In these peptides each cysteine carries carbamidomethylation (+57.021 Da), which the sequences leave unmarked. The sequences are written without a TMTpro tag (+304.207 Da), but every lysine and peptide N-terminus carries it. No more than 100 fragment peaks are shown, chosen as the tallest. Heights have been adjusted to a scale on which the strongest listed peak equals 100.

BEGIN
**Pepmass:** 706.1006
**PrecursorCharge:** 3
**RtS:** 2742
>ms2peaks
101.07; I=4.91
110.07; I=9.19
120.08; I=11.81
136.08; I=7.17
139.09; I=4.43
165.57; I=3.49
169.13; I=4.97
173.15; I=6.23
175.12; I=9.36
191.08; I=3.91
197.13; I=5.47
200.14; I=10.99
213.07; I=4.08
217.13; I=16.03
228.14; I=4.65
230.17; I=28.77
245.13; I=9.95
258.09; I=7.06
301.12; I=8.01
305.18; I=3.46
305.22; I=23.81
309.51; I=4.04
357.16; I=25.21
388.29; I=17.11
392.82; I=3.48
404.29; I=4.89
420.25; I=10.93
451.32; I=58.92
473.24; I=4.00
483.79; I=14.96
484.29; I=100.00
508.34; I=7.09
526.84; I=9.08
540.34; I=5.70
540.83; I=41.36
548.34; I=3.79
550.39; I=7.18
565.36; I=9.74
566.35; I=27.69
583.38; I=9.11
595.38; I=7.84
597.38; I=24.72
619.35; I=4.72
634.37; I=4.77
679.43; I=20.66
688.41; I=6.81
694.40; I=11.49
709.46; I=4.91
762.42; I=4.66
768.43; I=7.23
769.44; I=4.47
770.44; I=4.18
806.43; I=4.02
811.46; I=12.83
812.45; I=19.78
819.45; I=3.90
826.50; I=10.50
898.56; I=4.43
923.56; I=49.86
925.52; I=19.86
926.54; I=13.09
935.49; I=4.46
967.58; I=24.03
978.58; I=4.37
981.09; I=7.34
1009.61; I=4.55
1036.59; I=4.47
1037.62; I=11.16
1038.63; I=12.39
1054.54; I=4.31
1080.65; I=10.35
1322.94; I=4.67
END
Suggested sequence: DKDIIPFIDK
Posterior probability: 99%
Competing matches: none in contention
Modified residues: only the fixed ones; Monoisotopic mass: 2115.2761 Da; Bonds covered: 8 of 9; Source protein: Set1/Ash2 histone methyltransferase complex subunit ASH2 (Ash2l, Q91X20); Location: 189-198; Protein's organism: Mus musculus; Precursor neutral mass: 2115.280 Da; Residues the ladder does not order: K2-D3
Matched peaks: 484.29 (b3^2), 451.32 (y1), 923.56 (y5), 540.83 (b4^2), 566.35 (y2), 597.38 (b5^2), 967.58 (b3), 305.22 (whole tag), 679.43 (y3), 217.13 (int PF-CO), 120.08 (F immonium), 420.25 (b1), 826.50 (y4), 1080.65 (b4), 245.13 (int PF), 473.24 (int PFID), 548.34 (y2-H2O)

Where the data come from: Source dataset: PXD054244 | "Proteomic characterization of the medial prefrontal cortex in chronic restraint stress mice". Species: Mus musculus. The sample: material: medial prefrontal cortex. The proteins had been digested by trypsin. What were the spectra measured on? Orbitrap Fusion Lumos.